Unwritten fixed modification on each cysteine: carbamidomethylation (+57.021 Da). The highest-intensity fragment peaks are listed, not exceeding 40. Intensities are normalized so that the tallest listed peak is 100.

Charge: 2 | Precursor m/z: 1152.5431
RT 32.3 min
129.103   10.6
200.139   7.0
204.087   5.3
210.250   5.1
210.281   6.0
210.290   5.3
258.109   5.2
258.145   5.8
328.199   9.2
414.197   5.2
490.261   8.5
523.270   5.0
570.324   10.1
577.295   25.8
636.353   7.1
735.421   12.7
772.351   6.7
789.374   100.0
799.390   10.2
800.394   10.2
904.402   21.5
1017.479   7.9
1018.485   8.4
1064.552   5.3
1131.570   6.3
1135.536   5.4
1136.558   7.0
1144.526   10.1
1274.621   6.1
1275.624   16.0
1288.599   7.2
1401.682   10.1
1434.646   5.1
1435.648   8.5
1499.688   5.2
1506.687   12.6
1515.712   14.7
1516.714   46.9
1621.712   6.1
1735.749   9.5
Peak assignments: y4 = 490.26; y5 +S = 577.30; y7 +PD = 789.37; y8 +D = 904.40; y9 +L = 1017.48; y12 +GSL = 1274.62; y13 +C = 1434.65; b2 +AK = 200.14; b3 +Q = 328.20; b5 +EI = 570.32; b7 +ND = 799.39; b14 = 1515.71; y1-H2O = 129.10; y2-NH3 = 258.15; y7-NH3 = 772.35; int. QE = 258.11; int. INDA = 414.20; b7 iso1 = 800.39; y9 iso1 = 1018.49; y13 iso1 = 1435.65
Top hit: AKQEINDACGSLLDPDSSQQK [confident]
Mods: only the fixed ones
Elemental formula: C93H154N28O38S
Cleavages seen: 11 of 20
Source protein: Talin-2-like (LOC116304195, A0A6P8IU60)
Protein positions: 1491-1511
Precursor neutral mass: 2303.072 Da

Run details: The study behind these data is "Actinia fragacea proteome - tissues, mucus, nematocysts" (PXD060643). The sample under study is from Actinia fragacea. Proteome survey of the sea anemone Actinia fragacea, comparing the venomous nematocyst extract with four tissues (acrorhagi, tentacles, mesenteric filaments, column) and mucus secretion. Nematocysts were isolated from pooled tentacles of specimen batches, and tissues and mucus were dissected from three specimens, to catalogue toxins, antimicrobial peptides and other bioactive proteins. The sample: extract: SDT buffer protein extract, trypsin digest. Cleaved with trypsin. Mass spectrometer: Q Exactive HF. Fragmentation method: HCD.